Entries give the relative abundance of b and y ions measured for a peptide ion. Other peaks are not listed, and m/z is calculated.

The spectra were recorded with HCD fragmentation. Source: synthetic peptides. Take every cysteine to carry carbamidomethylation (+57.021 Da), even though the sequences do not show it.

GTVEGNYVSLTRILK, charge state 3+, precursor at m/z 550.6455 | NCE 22
> 696.8959   100 y12²⁺
> 746.4301   87 y13²⁺
> 632.3746   60 y11²⁺
> 159.0764   13 b2
> 387.1874   6 b4
> 603.8639   3 y10²⁺
> 258.1448   2 b3
> 546.8424   2 y9²⁺
> 830.5458   2 y7

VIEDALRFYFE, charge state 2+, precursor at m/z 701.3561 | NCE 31
> 1189.5524   100 y9
> 213.1598   54 b2
> 295.1288   52 y2
> 1060.5098   35 y8
> 1107.5834   33 b9
> 945.4828   26 y7
> 148.0604   24 y1
> 761.3617   17 y5
> 874.4457   17 y6
> 944.5200   16 b8
> 797.4516   15 b7
> 1302.6365   8 y10
> 399.2294   7 b7²⁺
> 1254.6517   7 b10
> 342.2024   5 b3
> 457.2293   3 b4
> 458.1922   3 y3
> 472.7636   3 b8²⁺
> 528.2664   3 b5

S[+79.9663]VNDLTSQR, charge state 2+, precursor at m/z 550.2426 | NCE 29
> 491.2572   100 y4
> 833.4112   77 y7
> 719.3682   64 y6
> 604.3413   45 y5
> 390.2096   33 y3
> 175.1190   14 y1
> 303.1775   6 y2
> 267.0740   5 b2
> 417.2092   4 y7²⁺
> 932.4796   4 y8
> 466.7434   3 y8²⁺
> 496.1439   3 b4